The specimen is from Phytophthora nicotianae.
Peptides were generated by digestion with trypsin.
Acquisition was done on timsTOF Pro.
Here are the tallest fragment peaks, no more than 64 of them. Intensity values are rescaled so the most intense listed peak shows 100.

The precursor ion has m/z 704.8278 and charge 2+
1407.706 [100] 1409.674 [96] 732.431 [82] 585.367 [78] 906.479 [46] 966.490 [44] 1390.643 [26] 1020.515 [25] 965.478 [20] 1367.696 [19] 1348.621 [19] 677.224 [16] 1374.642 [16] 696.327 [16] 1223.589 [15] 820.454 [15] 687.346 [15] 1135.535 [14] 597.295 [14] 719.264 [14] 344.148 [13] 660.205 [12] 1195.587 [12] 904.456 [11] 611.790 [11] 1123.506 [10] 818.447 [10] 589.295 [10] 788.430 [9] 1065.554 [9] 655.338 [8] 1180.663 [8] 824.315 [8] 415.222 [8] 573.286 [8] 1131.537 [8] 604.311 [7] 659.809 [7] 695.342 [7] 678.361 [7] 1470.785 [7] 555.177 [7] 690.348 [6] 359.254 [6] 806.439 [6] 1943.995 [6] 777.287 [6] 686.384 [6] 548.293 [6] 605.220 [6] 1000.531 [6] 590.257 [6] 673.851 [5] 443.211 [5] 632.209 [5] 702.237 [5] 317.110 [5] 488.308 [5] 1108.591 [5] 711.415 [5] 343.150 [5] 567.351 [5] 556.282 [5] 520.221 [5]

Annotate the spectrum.
- internal SDN, 317.11
- y4, 488.31
- y5-18, 567.35
- y5, 585.37
- y10^2+, 611.79
- b6-17, 660.21
- b6, 677.22
- y6, 732.43
- y7, 906.48
- y8, 1020.52
- y9, 1135.54

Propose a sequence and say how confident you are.
ADSDNC[Propionamide]FPELVK
Reliability: 0.90
Could also be: -